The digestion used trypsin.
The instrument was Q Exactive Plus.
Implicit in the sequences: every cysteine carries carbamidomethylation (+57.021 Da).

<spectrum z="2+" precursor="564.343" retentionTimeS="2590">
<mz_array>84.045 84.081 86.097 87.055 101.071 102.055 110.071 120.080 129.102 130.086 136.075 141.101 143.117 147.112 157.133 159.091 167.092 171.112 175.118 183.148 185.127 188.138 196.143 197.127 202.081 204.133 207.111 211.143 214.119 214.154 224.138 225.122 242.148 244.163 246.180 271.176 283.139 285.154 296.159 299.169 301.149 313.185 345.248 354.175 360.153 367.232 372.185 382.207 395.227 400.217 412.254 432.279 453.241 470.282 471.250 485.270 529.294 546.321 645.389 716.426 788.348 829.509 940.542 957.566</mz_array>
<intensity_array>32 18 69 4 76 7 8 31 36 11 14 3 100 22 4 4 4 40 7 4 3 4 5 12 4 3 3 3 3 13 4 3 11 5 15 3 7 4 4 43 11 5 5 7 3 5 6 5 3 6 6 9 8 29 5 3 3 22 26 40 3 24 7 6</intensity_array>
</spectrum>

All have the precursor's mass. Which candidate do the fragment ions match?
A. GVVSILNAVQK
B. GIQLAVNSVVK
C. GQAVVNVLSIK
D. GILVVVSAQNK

Final answer: B, GIQLAVNSVVK. Matched b and y ions stand at 1 for A, 12 for B, 1 for C and 3 for D.

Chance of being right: 99%
Identified fragments:
mz,ion
84.045,imm(Q-17)
84.081,imm(K-17)
86.097,imm(L/I)
87.055,imm(N)
101.071,imm(Q)
129.102,y1-18
130.086,y1-17
143.117,a2
147.112,y1
157.133,int. LA-28
171.112,b2
185.127,int. LA
202.081,int. NS
214.119,int. VN
214.154,int. IQ-28
242.148,int. IQ
246.180,y2
271.176,a3
283.139,int. VNS-18
285.154,int. AVN
299.169,b3
301.149,int. VNS
313.185,int. QLA
345.248,y3
372.185,int. AVNS
395.227,b4-17
400.217,int. VNSV
412.254,b4
432.279,y4
470.282,y9-18(2+)
529.294,y5-17
546.321,y5
645.389,y6
716.426,y7
829.509,y8
940.542,y9-17
957.566,y9